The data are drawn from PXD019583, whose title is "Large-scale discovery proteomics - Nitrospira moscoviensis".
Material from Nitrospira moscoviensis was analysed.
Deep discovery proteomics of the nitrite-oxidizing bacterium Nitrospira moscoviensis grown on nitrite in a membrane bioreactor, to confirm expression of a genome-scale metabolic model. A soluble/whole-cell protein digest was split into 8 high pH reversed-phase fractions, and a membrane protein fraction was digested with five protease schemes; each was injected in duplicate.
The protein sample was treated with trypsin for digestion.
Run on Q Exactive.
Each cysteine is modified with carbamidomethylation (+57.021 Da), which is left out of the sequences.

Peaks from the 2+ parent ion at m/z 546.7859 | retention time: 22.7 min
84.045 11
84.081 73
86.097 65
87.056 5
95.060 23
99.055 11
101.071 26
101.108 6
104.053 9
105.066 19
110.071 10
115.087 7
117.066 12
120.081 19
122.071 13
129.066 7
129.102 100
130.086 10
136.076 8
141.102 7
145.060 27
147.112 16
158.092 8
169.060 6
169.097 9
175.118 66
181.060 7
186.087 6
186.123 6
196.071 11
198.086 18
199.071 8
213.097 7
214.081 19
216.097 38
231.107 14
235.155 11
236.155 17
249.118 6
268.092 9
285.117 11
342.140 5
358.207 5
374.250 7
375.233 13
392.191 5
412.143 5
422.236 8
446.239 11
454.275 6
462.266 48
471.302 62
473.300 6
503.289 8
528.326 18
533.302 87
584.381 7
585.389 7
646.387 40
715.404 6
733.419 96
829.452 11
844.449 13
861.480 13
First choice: GSSQSLASSIR (99%)
PTMs: none
Monoisotopic mass: 1091.5571 Da
Share of listed intensity explained: 50%
Backbone bonds with an ion: 8 of 10
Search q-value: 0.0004
From protein: Response regulatory domain-containing protein (NITMOv2_4039, A0A0K2GHJ5)
Protein's organism: Nitrospira moscoviensis
Observed mass: 1091.557 Da
Peak annotations: {"y1": 175.12, "y3": 375.23, "y4": 462.27, "y5": 533.30, "y6": 646.39, "y7": 733.42, "y8": 861.48, "b2": 145.06, "y1-NH3": 158.09, "y3-NH3": 358.21, "y7-H2O": 715.40, "y8-NH3": 844.45, "y8-H2O++": 422.24, "b3-H2O": 214.08, "b4-H2O": 342.14, "a2": 117.07, "int(SQ-H2O)": 198.09, "int(SQ)": 216.10, "imm(Q-NH3)": 84.05, "imm(L/I)": 86.10, "imm(Q)": 101.07}